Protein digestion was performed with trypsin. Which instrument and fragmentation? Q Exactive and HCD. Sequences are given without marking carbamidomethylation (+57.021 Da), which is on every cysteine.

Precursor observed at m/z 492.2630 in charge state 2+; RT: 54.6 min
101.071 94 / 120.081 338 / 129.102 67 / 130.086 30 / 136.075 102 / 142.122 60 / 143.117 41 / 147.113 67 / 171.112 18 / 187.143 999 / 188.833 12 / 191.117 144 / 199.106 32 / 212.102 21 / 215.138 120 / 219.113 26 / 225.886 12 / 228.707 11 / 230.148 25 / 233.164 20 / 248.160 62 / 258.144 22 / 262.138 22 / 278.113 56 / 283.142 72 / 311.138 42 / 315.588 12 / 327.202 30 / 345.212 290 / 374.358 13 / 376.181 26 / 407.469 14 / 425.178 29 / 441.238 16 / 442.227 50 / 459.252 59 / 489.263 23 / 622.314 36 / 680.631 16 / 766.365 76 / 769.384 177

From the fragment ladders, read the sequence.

Since the precursor at m/z 492.2630 has charge 2+, its neutral mass is 982.511 Da.

Here is the y series, read from the C-terminus and starting from water plus a proton (19.018):
y1 147.113: +128.095 = K
y2 248.160: +101.047 = T
y3 345.212: +97.052 = P
y4 459.252: +114.040 = N
y5 622.314: +163.062 = Y
y6 769.384: +147.070 = F
MH+ minus the last y ion: 214.13 = a gap that may be L/I + T (this step gives no order)

That gives <214.13>FYNPTK; these steps do not settle the rest.

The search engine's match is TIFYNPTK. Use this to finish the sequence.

214.13 = TI (calculated 214.132)
Total: 982.512 Da calculated, 982.511 Da from the precursor.

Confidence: near certain
Ions assigned:
120.08 immonium F
129.10 y1-H2O
130.09 y1-NH3
136.08 immonium Y
147.11 y1
171.11 int PT-CO
187.14 a2
199.11 int PT
212.10 int NP
215.14 b2
230.15 y2-H2O
248.16 y2
278.11 int YN
283.14 int FY-CO
311.14 int FY
327.20 y3-H2O
345.21 y3
425.18 int FYN
442.23 y4-NH3
459.25 y4
622.31 y5
769.38 y6